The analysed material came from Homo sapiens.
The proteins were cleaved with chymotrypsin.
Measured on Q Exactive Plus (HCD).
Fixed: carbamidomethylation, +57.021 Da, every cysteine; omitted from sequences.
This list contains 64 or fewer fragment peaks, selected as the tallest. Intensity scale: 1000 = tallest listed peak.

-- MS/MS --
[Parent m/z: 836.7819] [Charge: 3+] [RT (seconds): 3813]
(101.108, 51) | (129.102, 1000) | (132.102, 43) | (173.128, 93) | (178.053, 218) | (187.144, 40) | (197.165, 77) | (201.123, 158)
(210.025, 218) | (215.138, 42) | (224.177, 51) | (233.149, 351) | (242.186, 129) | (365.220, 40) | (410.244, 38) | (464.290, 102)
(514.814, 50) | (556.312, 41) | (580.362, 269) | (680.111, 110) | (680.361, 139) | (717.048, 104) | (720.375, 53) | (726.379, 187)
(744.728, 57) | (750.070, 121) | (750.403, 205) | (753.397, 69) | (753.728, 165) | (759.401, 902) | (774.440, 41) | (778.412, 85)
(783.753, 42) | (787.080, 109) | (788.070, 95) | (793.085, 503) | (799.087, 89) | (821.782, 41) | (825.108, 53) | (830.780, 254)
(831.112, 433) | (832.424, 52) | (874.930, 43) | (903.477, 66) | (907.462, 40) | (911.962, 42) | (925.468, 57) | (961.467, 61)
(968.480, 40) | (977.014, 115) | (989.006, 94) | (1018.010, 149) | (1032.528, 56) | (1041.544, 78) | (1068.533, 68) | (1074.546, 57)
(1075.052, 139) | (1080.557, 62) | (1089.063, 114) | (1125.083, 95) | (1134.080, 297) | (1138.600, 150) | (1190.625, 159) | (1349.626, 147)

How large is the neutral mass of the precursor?
First m/z − 1.00728, then × 3: 2507.324 Da.

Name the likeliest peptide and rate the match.
- KLGQEFEETTADNRKTKSIVTL (prob. 0.99)

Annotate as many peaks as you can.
{"132.10": "y1", "233.15": "y2", "580.36": "y10²⁺", "774.44": "y14²⁺", "903.48": "y16²⁺", "977.01": "y17²⁺", "1041.54": "y18²⁺", "1134.08": "y20²⁺", "1190.63": "y21²⁺", "242.19": "b2", "556.31": "b5", "832.42": "b7", "961.47": "b8", "1349.63": "b12", "989.01": "b17²⁺", "1032.53": "b18²⁺", "1089.06": "b19²⁺", "1138.60": "b20²⁺", "215.14": "y2-H2O", "1125.08": "y20-H2O²⁺", "224.18": "b2-H2O", "410.24": "b4-NH3", "1080.56": "b19-NH3²⁺", "101.11": "a1", "830.78": "precursor-H2O³⁺", "831.11": "precursor-NH3³⁺"}

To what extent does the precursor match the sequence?
Against the calculated m/z of 836.7817, the error is +0.3 ppm.